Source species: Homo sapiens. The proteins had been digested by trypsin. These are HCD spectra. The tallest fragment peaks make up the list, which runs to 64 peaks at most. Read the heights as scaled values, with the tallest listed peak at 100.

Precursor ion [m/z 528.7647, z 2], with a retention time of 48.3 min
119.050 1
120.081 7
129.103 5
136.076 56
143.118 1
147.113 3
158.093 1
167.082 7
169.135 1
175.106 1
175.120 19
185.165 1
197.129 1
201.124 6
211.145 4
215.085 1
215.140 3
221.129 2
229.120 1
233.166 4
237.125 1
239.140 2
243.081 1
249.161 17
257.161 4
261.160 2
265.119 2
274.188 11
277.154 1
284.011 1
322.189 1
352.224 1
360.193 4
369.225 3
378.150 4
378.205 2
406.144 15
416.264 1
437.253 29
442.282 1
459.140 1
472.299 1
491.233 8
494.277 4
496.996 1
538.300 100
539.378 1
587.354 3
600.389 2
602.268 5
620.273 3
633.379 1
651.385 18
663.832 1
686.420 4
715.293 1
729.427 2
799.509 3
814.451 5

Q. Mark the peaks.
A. 136.076 = immonium Y, 158.093 = y_1-NH3, 175.120 = y_1, 197.129 = internal IT-H2O, 215.085 = a_2, 215.140 = internal IT, 237.125 = internal TY-CO, 243.081 = b_2, 249.161 = internal YI-CO, 257.161 = y_2-NH3, 265.119 = internal TY, 274.188 = y_2, 277.154 = internal YI, 360.193 = internal YIT-H2O, 378.150 = a_3, 378.205 = internal YIT, 406.144 = b_3, 437.253 = y_3, 538.300 = y_4, 602.268 = b_5-H2O, 620.273 = b_5, 633.379 = y_5-H2O, 651.385 = y_5, 814.451 = y_6

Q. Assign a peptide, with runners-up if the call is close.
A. [Gln->pyro-Glu]-QMYITYVR
Confidence in the match: near certain
Close rivals: nothing close

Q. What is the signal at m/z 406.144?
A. The signal at m/z 406.144 is annotated b_3: the first 3 residues (QMY), charge 1+.

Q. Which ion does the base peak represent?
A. Identity of m/z 538.300: y_4 - the last 4 residues (TYVR), charge 1+.